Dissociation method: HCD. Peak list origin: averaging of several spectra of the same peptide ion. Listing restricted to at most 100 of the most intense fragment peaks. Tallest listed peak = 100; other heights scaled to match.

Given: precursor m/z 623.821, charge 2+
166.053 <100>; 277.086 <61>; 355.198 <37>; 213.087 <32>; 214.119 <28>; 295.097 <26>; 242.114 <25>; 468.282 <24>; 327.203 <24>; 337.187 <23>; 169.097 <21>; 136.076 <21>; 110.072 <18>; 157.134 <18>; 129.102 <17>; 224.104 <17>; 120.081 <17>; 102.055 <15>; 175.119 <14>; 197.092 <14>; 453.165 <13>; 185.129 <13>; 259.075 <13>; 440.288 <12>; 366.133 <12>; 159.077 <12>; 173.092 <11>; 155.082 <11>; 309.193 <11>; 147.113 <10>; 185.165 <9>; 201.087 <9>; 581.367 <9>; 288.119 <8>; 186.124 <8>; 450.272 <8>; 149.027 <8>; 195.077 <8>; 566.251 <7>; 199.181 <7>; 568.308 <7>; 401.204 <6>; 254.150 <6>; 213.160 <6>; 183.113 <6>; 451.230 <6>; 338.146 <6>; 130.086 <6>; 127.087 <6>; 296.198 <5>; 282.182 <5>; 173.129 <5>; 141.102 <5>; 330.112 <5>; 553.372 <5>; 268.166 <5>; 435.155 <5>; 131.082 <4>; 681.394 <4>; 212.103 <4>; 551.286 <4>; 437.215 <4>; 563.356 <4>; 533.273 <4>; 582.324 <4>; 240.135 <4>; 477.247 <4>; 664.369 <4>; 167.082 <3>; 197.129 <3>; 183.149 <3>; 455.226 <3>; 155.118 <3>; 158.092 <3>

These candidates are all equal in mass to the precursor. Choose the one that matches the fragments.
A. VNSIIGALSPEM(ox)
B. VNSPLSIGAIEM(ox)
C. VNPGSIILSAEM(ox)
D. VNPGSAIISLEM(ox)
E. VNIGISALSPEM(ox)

It is C, VNPGSIILSAEM(ox).

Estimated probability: 0.99
Peak identities: 166.05 = y1, 277.09 = y2-H2O, 355.20 = internal PGSI, 214.12 = b2, 295.10 = y2, 242.11 = internal PGS, 468.28 = internal PGSII, 224.10 = internal PGS-H2O, 102.06 = imm(E), 197.09 = b2-NH3, 453.17 = y4, 366.13 = y3, 581.37 = internal PGSIIL, 288.12 = internal SAE, 186.12 = a2, 566.25 = y5, 568.31 = b6, 401.20 = internal LSAE, 435.16 = y4-H2O, 681.39 = b7, 551.29 = b6-NH3, 437.22 = b5-H2O, 664.37 = b7-NH3, 455.23 = b5